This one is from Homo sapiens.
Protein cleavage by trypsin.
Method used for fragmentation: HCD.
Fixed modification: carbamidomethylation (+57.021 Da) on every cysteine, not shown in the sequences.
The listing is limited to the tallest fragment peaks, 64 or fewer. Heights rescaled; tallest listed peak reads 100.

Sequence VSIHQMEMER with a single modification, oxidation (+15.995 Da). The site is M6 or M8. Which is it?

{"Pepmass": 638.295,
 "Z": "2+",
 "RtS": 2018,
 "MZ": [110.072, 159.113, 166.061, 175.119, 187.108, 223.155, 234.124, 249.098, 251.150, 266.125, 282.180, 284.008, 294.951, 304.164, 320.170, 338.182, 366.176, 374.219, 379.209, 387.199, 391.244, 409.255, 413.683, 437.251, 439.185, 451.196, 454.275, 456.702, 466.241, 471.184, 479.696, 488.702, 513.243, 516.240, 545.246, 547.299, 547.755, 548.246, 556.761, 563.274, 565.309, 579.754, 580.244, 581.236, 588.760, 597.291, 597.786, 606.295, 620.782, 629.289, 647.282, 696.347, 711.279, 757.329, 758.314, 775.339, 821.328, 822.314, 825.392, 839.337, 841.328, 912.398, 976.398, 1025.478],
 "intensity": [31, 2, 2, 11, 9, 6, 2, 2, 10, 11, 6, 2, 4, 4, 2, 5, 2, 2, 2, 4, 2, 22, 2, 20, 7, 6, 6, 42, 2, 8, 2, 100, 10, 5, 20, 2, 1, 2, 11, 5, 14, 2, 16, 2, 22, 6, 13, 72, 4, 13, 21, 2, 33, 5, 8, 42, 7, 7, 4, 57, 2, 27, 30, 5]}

The ion evidence from y3 at 451.196, b6 at 696.347 and b7 at 825.392 matches a modified M8 and not a modification on M6. VSIHQMEM[Oxidation]ER, with M8 as the site.

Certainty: 0.99
Marked peaks:
mz,ion
175.119,y1
304.164,y2
451.196,y3
580.244,y4
711.279,y5
839.337,y6
976.398,y7
488.702,y7^2+
545.246,y8^2+
588.760,y9^2+
187.108,b2
437.251,b4
565.309,b5
696.347,b6
825.392,b7
387.199,y3-CH4SO
516.240,y4-CH4SO
647.282,y5-CH4SO
775.339,y6-CH4SO
821.328,y6-H2O
822.314,y6-NH3
912.398,y7-CH4SO
456.702,y7-CH4SO^2+
479.696,y7-H2O^2+
1025.478,y8-CH4SO
513.243,y8-CH4SO^2+
556.761,y9-CH4SO^2+
579.754,y9-H2O^2+
282.180,b3-H2O
547.299,b5-H2O
159.113,a2
409.255,a4
606.295,precursor-CH4SO^2+
629.289,precursor-H2O^2+
223.155,int IH-CO
251.150,int IH
266.125,int HQ
320.170,int SIH-H2O
338.182,int SIH
379.209,int IHQ
466.241,int SIHQ
110.072,Imm-H